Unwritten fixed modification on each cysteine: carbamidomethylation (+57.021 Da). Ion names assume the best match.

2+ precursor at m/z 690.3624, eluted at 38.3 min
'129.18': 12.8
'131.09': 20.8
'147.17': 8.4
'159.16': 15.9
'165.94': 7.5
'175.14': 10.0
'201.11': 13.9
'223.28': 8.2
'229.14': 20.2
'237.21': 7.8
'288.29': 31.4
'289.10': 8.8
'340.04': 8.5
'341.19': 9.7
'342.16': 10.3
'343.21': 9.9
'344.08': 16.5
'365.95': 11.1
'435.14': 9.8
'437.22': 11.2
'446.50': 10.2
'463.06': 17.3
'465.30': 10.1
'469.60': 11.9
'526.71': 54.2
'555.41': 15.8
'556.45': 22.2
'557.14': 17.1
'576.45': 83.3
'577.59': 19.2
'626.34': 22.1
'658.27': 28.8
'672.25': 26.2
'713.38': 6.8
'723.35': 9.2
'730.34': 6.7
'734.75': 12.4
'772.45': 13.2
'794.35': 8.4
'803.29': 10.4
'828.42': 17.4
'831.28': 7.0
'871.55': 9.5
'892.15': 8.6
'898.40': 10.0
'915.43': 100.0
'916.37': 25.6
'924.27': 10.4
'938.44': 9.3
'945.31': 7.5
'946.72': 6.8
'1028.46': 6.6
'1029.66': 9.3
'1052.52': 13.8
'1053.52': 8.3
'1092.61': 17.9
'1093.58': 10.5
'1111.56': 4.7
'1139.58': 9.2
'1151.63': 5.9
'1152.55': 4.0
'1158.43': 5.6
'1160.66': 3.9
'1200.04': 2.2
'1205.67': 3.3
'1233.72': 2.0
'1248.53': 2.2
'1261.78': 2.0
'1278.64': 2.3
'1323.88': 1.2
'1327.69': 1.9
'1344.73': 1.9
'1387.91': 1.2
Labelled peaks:
175.14 → y1
201.11 → a2
229.14 → b2
288.29 → y2
435.14 → y3
437.22 → a4
465.30 → b4
526.71 → y9++
576.45 → y10++
803.29 → b7
828.42 → y7
898.40 → y8-NH3
915.43 → y8
916.37 → y8 iso1
945.31 → b9
1052.52 → y9
1053.52 → y9 iso1
1092.61 → b10
1093.58 → b10 iso1
1151.63 → y10
1152.55 → y10 iso1
1205.67 → b11
ID: VEVHSHNAAFIR
Match confidence: very high
PTMs: none
Error: -0.2 ppm
Intensity explained: 48%
Neutral mass: 1378.710 Da
Cleavage: one end was not made by the enzyme
Residues the ladder does not order: V1-E2, H6-N7

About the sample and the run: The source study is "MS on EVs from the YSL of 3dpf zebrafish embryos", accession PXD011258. The sample derives from Danio rerio. Recorded for this sample: material: extracellular vesicles. The digest was prepared with trypsin. The instrument was LTQ Orbitrap, and the fragmentation method was HCD. Low-resolution MS/MS; allow 0.5 m/z on fragment masses.